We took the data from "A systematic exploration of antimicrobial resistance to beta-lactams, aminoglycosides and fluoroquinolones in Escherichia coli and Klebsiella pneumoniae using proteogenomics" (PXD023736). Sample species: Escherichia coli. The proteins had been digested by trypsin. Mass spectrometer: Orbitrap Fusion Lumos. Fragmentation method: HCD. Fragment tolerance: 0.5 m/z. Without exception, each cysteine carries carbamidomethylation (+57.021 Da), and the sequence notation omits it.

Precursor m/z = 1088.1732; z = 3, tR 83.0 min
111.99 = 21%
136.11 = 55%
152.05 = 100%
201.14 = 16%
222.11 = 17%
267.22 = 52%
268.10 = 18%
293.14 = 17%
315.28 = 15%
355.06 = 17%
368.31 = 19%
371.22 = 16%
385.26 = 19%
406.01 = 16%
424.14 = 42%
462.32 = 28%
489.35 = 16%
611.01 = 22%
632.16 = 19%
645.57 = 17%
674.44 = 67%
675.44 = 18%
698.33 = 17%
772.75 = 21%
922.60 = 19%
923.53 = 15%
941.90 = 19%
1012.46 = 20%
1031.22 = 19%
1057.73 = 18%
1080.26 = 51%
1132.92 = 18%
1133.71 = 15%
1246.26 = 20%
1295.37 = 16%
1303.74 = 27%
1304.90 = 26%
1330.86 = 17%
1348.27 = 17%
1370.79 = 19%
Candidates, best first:
* MYEFSDMAEVESTLEQLANREDGPFVVR (tentative)
Observed mass: 3261.498 Da
Fragment annotation: 674.44 [y6+]; 922.60 [y16++]; 1080.26 [y19++]; 424.14 [b3+]; 1295.37 [b22++]; 406.01 [b3-H2O+]; 267.22 [a2+]; 136.11 [imm(Y)]; 675.44 [y6+ isotope]